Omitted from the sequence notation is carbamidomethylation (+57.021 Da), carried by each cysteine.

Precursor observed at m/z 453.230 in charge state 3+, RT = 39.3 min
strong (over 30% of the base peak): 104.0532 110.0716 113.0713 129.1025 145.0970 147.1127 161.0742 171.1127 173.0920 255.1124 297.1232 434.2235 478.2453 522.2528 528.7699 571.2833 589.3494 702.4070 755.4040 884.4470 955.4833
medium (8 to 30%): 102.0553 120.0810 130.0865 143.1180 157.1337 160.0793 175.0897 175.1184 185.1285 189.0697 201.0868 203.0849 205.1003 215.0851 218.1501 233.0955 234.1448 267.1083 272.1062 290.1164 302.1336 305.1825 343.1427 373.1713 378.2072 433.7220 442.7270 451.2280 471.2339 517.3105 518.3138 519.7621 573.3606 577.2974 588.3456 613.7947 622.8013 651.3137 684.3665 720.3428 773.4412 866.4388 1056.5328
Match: LGMTAEAIHEASK
Confidence: 0.99
Elemental formula: C57H96N16O20S; Theoretical neutral mass: 1356.6708 Da; Explained intensity: 70%; Bonds covered: 12 of 12; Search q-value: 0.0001; From protein: Carbamoyl phosphate synthase large chain (carB, A0A3G8M6W3); Position in protein: 452-464
Peak identities:
| m/z | ion |
|---|---|
| 147.1127 | y1 |
| 234.1448 | y2 |
| 305.1825 | y3 |
| 434.2235 | y4 |
| 571.2833 | y5 |
| 684.3665 | y6 |
| 755.4040 | y7 |
| 378.2072 | y7(2+) |
| 884.4470 | y8 |
| 442.7270 | y8(2+) |
| 955.4833 | y9 |
| 478.2453 | y9(2+) |
| 1056.5328 | y10 |
| 528.7699 | y10(2+) |
| 622.8013 | y12(2+) |
| 171.1127 | b2 |
| 129.1025 | y1-18 |
| 130.0865 | y1-17 |
| 866.4388 | y8-18 |
| 433.7220 | y8-18(2+) |
| 519.7621 | y10-18(2+) |
| 613.7947 | y12-18(2+) |
| 143.1180 | a2 |
| 145.0970 | internal TA-28 |
| 157.1337 | internal AI-28 |
| 161.0742 | internal GM-28 |
| 173.0920 | internal TA |
| 185.1285 | internal AI |
| 189.0697 | internal GM |
| 201.0868 | internal AE |
| 205.1003 | internal MT-28 |
| 215.0851 | internal MT-18 |
| 233.0955 | internal MT |
| 267.1083 | internal HE |
| 272.1062 | internal GMT-18 |
| 290.1164 | internal GMT |
| 302.1336 | internal TAE |
| 373.1713 | internal TAEA |
| 451.2280 | internal EAIH |
| 102.0553 | Imm-E |
| 104.0532 | Imm-M |
| 110.0716 | Imm-H |

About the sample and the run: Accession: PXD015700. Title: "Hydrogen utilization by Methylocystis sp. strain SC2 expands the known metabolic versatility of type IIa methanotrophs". Source organism: Methylocystis hydrogenophila. Conditions of this sample: strain: SC2; material: cells. The proteins were cleaved with trypsin. The experiment used Q Exactive as its mass spectrometer.